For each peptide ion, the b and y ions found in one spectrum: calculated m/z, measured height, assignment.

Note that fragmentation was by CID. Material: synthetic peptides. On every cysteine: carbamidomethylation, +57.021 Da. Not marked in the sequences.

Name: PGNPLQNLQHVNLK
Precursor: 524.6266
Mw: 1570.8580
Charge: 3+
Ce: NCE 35
x: [155.081, 237.158, 260.197, 269.124, 305.687, 366.177, 369.716, 374.240, 426.259, 473.308, 479.261, 483.280, 547.309, 550.286, 599.820, 603.851, 607.320, 610.367, 652.378, 656.841, 709.399, 713.383, 721.363, 737.910, 738.426, 834.447, 851.510, 962.505, 965.553, 1093.611, 1198.633, 1206.695, 1303.748, 1312.676]
h: [3, 1, 2, 16, 3, 4, 1, 5, 4, 13, 6, 6, 6, 6, 3, 6, 6, 14, 100, 6, 36, 8, 12, 52, 52, 2, 2, 1, 4, 2, 1, 1, 1, 1]
ion: ["b2", "y4(2+)", "y2", "b3", "y5(2+)", "b4", "y6(2+)", "y3", "y7(2+)", "y4", "b5", "y8(2+)", "y9(2+)", "b10(2+)", "b11(2+)", "y10(2+)", "b6", "y5", "y11(2+)", "b12(2+)", "y12(2+)", "b13(2+)", "b7", "y13(2+)", "y6", "b8", "y7", "b9", "y8", "y9", "b11", "y10", "y11", "b12"]

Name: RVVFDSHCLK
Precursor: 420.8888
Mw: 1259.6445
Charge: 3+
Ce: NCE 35
x: [147.113, 178.126, 251.660, 256.177, 260.197, 279.147, 309.174, 322.663, 352.690, 355.245, 380.176, 453.711, 501.235, 502.314, 503.245, 552.779, 557.286, 557.777, 617.341, 644.318, 704.373, 759.345, 841.432, 906.414, 1001.462, 1005.482]
h: [3, 1, 1, 1, 2, 13, 1, 100, 1, 11, 5, 1, 14, 6, 3, 1, 15, 15, 66, 5, 5, 4, 1, 1, 1, 1]
ion: ["y1", "b3(2+)", "b4(2+)", "b2", "y2", "y4(2+)", "b5(2+)", "y5(2+)", "b6(2+)", "b3", "y6(2+)", "y7(2+)", "b8(2+)", "b4", "y8(2+)", "y9(2+)", "y4", "b9(2+)", "b5", "y5", "b6", "y6", "b7", "y7", "b8", "y8"]

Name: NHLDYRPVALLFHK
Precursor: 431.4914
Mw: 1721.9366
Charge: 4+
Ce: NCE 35
x: [144.418, 147.113, 182.113, 183.100, 216.124, 240.614, 243.487, 252.109, 267.133, 272.666, 276.509, 284.172, 299.484, 308.860, 322.145, 329.208, 332.507, 356.186, 360.894, 364.726, 365.193, 400.196, 414.261, 415.249, 448.722, 453.591, 480.220, 491.286, 498.257, 526.284, 533.775, 536.972, 540.837, 544.324, 590.317, 622.369, 643.283, 646.859, 657.408, 679.883, 720.393, 728.445, 799.385, 1066.543]
h: [1, 1, 1, 1, 1, 1, 1, 2, 1, 2, 1, 1, 1, 1, 1, 1, 1, 1, 1, 1, 1, 1, 1, 100, 1, 1, 25, 3, 1, 1, 10, 1, 1, 4, 10, 1, 1, 1, 1, 1, 1, 1, 1, 1]
ion: ["y3(3+)", "y1", "y4(3+)", "b3(2+)", "y3(2+)", "b4(2+)", "y6(3+)", "b2", "b6(3+)", "y4(2+)", "y7(3+)", "y2", "b7(3+)", "y8(3+)", "b5(2+)", "y5(2+)", "b8(3+)", "b9(3+)", "y9(3+)", "y6(2+)", "b3", "b6(2+)", "y7(2+)", "y10(3+)", "b7(2+)", "y11(3+)", "b4", "y12(3+)", "b8(2+)", "b13(3+)", "b9(2+)", "y13(3+)", "y9(2+)", "y4", "b10(2+)", "y10(2+)", "b5", "b11(2+)", "y5", "y11(2+)", "b12(2+)", "y6", "b6", "b9"]

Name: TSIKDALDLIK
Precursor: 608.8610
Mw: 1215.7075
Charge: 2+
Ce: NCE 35
x: [189.087, 260.197, 273.150, 301.200, 302.171, 365.211, 373.281, 394.232, 430.266, 458.279, 479.266, 488.308, 514.821, 535.808, 545.293, 558.337, 601.392, 616.330, 672.429, 729.414, 787.456, 844.441, 915.551, 957.525, 1028.635, 1070.609, 1115.667]
h: [2, 8, 1, 1, 2, 1, 34, 1, 3, 24, 3, 12, 1, 1, 14, 21, 8, 3, 29, 7, 100, 43, 54, 30, 11, 26, 1]
ion: ["b2", "y2", "b5(2+)", "y5(2+)", "b3", "b7(2+)", "y3", "y7(2+)", "b4", "y8(2+)", "b9(2+)", "y4", "y9(2+)", "b10(2+)", "b5", "y10(2+)", "y5", "b6", "y6", "b7", "y7", "b8", "y8", "b9", "y9", "b10", "y10"]

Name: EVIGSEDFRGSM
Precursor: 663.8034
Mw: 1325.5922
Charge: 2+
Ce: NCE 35
x: [229.118, 237.090, 294.112, 342.202, 399.224, 421.179, 450.213, 486.256, 493.206, 517.251, 549.748, 589.278, 597.281, 599.282, 615.298, 712.308, 730.325, 841.351, 877.394, 928.383, 985.404, 1033.495, 1090.516, 1098.488, 1177.548, 1197.557]
h: [10, 6, 6, 7, 6, 4, 21, 5, 12, 7, 100, 29, 32, 38, 12, 21, 6, 22, 3, 17, 50, 9, 5, 17, 3, 1]
ion: ["b2", "y2", "y3", "b3", "b4", "y7(2+)", "y4", "b5", "y9(2+)", "b9(2+)", "y10(2+)", "b11(2+)", "y5", "y11(2+)", "b6", "y6", "b7", "y7", "b8", "y8", "y9", "b9", "b10", "y10", "b11", "y11"]

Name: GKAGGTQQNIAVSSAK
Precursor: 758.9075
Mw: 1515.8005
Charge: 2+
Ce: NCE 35
x: [218.150, 257.161, 305.182, 314.182, 371.204, 392.214, 395.227, 459.256, 472.251, 478.251, 491.282, 523.285, 562.320, 563.304, 600.310, 606.820, 650.336, 666.349, 675.404, 728.369, 730.397, 789.446, 842.411, 917.505, 955.496, 1026.533, 1045.564, 1125.601, 1146.611, 1203.633, 1212.633, 1260.654, 1299.665, 1331.691, 1370.702]
h: [1, 5, 13, 2, 9, 68, 1, 3, 17, 1, 30, 1, 70, 25, 21, 4, 20, 37, 23, 40, 31, 39, 12, 31, 52, 27, 24, 100, 19, 18, 26, 52, 9, 23, 20]
ion: ["y2", "b3", "y3", "b4", "b5", "y4", "y8(2+)", "y9(2+)", "b6", "b10(2+)", "y5", "y10(2+)", "y6", "b12(2+)", "b7", "b13(2+)", "b14(2+)", "y14(2+)", "y7", "b8", "y15(2+)", "y8", "b9", "y9", "b10", "b11", "y10", "b12", "y11", "y12", "b13", "y13", "b14", "y14", "b15"]

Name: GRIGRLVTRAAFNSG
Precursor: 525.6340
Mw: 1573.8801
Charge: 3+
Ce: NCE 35
x: [163.071, 164.111, 214.130, 270.672, 277.114, 327.214, 376.748, 384.235, 412.206, 424.183, 427.272, 461.741, 495.220, 505.323, 518.283, 540.336, 566.257, 576.360, 596.333, 624.844, 649.894, 653.421, 681.386, 706.915, 722.358, 750.431, 752.489, 759.437, 823.406, 853.537, 922.474, 1035.558, 1248.681]
h: [14, 2, 18, 39, 9, 25, 8, 25, 50, 36, 61, 25, 95, 100, 32, 7, 14, 11, 20, 23, 30, 16, 95, 29, 23, 43, 14, 7, 38, 2, 21, 14, 1]
ion: ["y2", "b3(2+)", "b2", "b5(2+)", "y3", "b3", "b7(2+)", "b4", "y8(2+)", "y4", "b8(2+)", "y9(2+)", "y5", "b9(2+)", "y10(2+)", "b5", "y6", "b11(2+)", "y11(2+)", "y12(2+)", "b12(2+)", "b6", "y13(2+)", "b13(2+)", "y7", "b14(2+)", "b7", "y14(2+)", "y8", "b8", "y9", "y10", "y12"]

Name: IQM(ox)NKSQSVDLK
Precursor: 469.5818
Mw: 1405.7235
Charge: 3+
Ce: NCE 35
x: [147.113, 188.116, 242.150, 260.197, 281.166, 316.165, 375.224, 389.185, 423.711, 474.292, 503.228, 509.780, 516.761, 561.324, 574.274, 583.298, 630.816, 631.323, 647.327, 689.383, 718.355, 776.415, 846.414, 904.510, 933.446, 1018.553, 1147.541]
h: [4, 1, 31, 95, 2, 1, 2, 9, 6, 1, 4, 13, 4, 19, 100, 95, 7, 9, 30, 2, 1, 2, 4, 1, 1, 1, 1]
ion: ["y1", "y3(2+)", "b2", "y2", "y5(2+)", "b5(2+)", "y3", "b3", "b7(2+)", "y4", "b4", "y9(2+)", "b9(2+)", "y5", "b10(2+)", "y10(2+)", "b11(2+)", "b5", "y11(2+)", "y6", "b6", "y7", "b7", "y8", "b8", "y9", "b10"]

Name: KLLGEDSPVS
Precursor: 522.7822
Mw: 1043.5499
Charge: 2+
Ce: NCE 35
x: [205.118, 242.186, 271.171, 302.171, 355.270, 372.200, 389.203, 412.292, 420.727, 470.261, 504.230, 541.334, 633.273, 656.361, 690.294, 743.393, 803.378, 840.446, 916.462, 939.515]
h: [1, 2, 1, 12, 7, 1, 6, 22, 58, 100, 17, 13, 1, 8, 9, 24, 6, 2, 1, 52]
ion: ["y2", "b2", "b5(2+)", "y3", "b3", "b7(2+)", "y4", "b4", "b8(2+)", "b9(2+)", "y5", "b5", "y6", "b6", "y7", "b7", "y8", "b8", "y9", "b9"]